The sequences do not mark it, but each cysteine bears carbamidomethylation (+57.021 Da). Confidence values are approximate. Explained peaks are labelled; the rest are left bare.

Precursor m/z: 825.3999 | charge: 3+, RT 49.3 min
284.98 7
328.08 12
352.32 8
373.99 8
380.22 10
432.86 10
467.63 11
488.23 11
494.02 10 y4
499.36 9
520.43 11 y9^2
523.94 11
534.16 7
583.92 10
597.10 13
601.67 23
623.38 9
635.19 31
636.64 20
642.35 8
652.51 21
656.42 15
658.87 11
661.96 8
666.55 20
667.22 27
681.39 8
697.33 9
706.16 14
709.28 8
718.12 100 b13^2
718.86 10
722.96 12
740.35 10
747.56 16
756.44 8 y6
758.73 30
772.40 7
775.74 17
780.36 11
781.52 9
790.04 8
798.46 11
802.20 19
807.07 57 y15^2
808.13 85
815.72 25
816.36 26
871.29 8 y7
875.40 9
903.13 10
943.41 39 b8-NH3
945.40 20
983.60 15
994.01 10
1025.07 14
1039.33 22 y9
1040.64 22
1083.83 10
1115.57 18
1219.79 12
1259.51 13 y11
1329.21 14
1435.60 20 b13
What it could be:
1) ETRPDMMVALAGYPADYVEAFK [90%]
Molecular formula: C111H168N26O34S2 | Monoisotopic mass: 2473.1658 Da | Precursor mass error: +4.9 ppm | Matched intensity: 26% | Cleavages seen: 6 of 21 | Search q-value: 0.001 | Measured neutral mass: 2473.178 Da | Residues the ladder does not order: E1-M7, V8-A11, G12-Y13, P14-A15, Y17-V18, E19-K22

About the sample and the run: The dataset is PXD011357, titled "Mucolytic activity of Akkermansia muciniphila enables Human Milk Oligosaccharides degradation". Source species: Akkermansia muciniphila ATCC BAA-835. The sample was digested using trypsin. The spectra come from LTQ Orbitrap, and fragmentation was by CID. Fragment tolerance: 0.5 m/z.